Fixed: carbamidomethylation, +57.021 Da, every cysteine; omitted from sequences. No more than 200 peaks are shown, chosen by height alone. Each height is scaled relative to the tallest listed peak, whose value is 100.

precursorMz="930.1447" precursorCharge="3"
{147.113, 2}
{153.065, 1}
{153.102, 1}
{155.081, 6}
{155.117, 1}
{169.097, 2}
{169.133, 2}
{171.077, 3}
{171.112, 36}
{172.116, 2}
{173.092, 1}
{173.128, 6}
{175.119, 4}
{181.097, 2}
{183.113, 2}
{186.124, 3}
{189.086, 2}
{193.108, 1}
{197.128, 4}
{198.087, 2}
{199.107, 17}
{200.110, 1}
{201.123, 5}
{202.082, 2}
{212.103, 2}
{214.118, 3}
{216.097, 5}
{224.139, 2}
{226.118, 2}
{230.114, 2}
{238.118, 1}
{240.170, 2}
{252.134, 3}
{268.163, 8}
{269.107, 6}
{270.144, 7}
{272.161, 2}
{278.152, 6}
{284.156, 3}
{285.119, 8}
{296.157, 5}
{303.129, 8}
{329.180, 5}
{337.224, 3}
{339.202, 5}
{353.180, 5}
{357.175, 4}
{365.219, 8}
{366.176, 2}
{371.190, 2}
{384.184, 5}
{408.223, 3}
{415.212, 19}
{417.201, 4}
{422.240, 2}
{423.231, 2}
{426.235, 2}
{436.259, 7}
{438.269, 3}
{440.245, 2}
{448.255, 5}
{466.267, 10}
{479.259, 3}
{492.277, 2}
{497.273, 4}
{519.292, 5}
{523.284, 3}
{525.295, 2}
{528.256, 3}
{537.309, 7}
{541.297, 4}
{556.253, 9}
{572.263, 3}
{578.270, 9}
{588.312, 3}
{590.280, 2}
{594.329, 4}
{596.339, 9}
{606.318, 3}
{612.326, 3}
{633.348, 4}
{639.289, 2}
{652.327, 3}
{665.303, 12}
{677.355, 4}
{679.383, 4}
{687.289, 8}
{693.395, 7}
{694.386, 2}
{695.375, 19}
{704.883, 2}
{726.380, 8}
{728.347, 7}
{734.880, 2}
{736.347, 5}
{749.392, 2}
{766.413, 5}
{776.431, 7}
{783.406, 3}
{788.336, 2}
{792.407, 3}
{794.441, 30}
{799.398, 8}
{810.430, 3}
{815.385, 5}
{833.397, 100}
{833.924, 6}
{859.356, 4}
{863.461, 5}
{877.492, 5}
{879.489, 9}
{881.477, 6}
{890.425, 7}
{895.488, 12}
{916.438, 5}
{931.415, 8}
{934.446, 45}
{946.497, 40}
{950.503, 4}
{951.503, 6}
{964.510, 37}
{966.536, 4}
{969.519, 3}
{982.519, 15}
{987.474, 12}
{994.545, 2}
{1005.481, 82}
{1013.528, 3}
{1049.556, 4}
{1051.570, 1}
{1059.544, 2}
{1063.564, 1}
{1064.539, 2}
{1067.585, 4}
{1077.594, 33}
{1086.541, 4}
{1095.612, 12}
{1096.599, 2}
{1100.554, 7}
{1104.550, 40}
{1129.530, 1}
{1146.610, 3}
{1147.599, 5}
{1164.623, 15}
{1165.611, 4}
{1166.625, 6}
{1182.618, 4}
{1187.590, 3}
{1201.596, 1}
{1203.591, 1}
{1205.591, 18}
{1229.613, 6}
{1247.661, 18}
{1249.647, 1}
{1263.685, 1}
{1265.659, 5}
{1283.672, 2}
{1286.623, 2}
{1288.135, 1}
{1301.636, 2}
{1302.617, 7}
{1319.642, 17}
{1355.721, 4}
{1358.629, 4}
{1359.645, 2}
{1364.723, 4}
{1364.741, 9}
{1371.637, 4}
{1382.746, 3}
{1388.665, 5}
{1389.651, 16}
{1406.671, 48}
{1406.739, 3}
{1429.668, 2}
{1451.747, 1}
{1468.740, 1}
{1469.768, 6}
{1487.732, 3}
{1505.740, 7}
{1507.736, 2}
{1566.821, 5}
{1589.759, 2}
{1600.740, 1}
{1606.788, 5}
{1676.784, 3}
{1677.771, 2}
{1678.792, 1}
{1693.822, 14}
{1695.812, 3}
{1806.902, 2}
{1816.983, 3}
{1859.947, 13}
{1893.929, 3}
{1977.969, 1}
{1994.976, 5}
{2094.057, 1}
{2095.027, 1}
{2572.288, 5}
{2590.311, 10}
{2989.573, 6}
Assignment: TPPGIASAVTSISTVSNTVATPASYHMK (confidence 0.98)
Molecular formula: C121H198N32O41S
Theoretical neutral mass: 2787.4113 Da
Error: +0.3 ppm
Intensity explained: 70%
Bond coverage: 25 of 27
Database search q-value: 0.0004
Neutral mass: 2787.412 Da
Order not fixed by the main ion series: T1-P2, S7-A8
Fragment assignments: y1 at 147.113 | internal PG at 155.081 | internal PA at 169.097 | internal TS-H2O at 171.077 | a2 at 171.112 | a2 iso1 at 172.116 | internal AT at 173.092 | internal VT-CO at 173.128 | b2-H2O at 181.097 | internal VT-H2O at 183.113 | internal TS at 189.086 | internal NT-H2O at 198.087 | b2 at 199.107 | b2 iso1 at 200.110 | internal VT at 201.123 | internal SN at 202.082 | internal ASA-H2O at 212.103 | internal NT at 216.097 | internal ASA at 230.114 | internal PPG at 252.134 | a3 at 268.163 | internal HM at 269.107 | internal ATP at 270.144 | internal IAS at 272.161 | y2 at 278.152 | internal SNT-H2O at 285.119 | b3 at 296.157 | internal SNT at 303.129 | internal GIAS at 329.180 | internal PGIA at 339.202 | b4 at 353.180 | internal TPAS at 357.175 | internal PPGI at 365.219 | y3 at 415.212 | y7++ at 417.201 | internal PGIAS at 426.235 | a5 at 438.269 | b5-H2O at 448.255 | b5 at 466.267 | internal PGIASA at 497.273 | b6-H2O at 519.292 | internal PPGIAS at 523.284 | b6 at 537.309 | internal PASYH at 556.253 | y4 at 578.270 | b7-H2O at 606.318 | y5 at 665.303 | b8-H2O at 677.355 | internal PASYHM at 687.289 | b8 at 695.375 | y6 at 736.347 | b9-H2O at 776.431 | b9 at 794.441 | y7-H2O at 815.385 | y7 at 833.397 | b10 at 895.488 | y8-H2O at 916.438 | y8 at 934.446 | b11-H2O at 964.510 | b11 at 982.519 | y9-H2O at 987.474 | y9 at 1005.481 | b12-H2O at 1077.594 | y10-H2O at 1086.541 | b12 at 1095.612 | y10 at 1104.550 | b13-H2O at 1164.623 | y11-H2O at 1187.590 | y11 at 1205.591 | b14-H2O at 1265.659 | b14 at 1283.672 | y12-H2O at 1301.636 | y12-NH3 at 1302.617 | y12 at 1319.642 | b15-H2O at 1364.741 | b15 at 1382.746 | y13-H2O at 1388.665 | y13-NH3 at 1389.651 | y13 at 1406.671 | b16 at 1469.768 | y14-H2O at 1487.732 | y14 at 1505.740 | y15-NH3 at 1589.759 | y15 at 1606.788 | y16-NH3 at 1676.784 | y16 at 1693.822 | y17 at 1806.902 | y18 at 1893.929 | y19-NH3 at 1977.969 | y19 at 1994.976 | y20 at 2094.057 | y26-H2O at 2572.288 | y26 at 2590.311

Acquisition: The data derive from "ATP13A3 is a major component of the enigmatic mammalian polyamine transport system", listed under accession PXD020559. The sample analysed here came from Cricetulus griseus. Sample conditions: strain: CHO cells; material: cells; extract: membrane fraction. Protease used: trypsin. The mass spectrometer used for acquisition was Q Exactive HF. Fragment m/z values are singly charged equivalents where a charge could be assigned, and as recorded otherwise.